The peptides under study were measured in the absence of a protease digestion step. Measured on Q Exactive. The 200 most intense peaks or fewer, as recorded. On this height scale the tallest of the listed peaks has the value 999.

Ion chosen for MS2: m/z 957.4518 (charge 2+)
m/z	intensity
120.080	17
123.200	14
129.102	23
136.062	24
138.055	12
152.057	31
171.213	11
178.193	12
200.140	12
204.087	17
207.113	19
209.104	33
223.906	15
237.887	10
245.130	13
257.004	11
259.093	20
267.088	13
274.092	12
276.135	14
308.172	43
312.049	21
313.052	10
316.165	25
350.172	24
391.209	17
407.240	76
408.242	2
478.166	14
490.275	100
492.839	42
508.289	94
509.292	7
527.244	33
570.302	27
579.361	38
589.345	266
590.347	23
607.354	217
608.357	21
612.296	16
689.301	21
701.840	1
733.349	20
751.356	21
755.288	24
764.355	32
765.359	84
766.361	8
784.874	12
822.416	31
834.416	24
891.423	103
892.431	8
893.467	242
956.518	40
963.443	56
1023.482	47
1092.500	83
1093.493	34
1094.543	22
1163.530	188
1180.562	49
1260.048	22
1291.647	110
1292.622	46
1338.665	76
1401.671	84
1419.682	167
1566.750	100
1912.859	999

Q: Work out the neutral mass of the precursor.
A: Neutral mass: 1912.889 Da; formula: (m/z − 1.00728) × 2.

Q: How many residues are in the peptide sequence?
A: A total of 16 residues.

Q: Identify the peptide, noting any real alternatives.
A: AQRDVTYEEAKQFAEE
P(correct): 99%

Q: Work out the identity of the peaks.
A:
mz,ion
120.080,imm. F
259.093,y2-18
570.302,b5
701.840,b12-17^2
733.349,y6-18
751.356,y6
822.416,y7
834.416,b7
963.443,b8
1092.500,b9
1163.530,b10
1291.647,b11
1401.671,b12-18
1419.682,b12
1566.750,b13

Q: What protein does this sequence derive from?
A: Ras-related protein Rab-14 (RAB14, P61106), residues 130 to 145.

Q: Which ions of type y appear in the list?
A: y6 and y7.

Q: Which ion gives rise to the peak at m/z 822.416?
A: For m/z 822.416, the assignment is y7: the last 7 residues (AKQFAEE), charge 1+.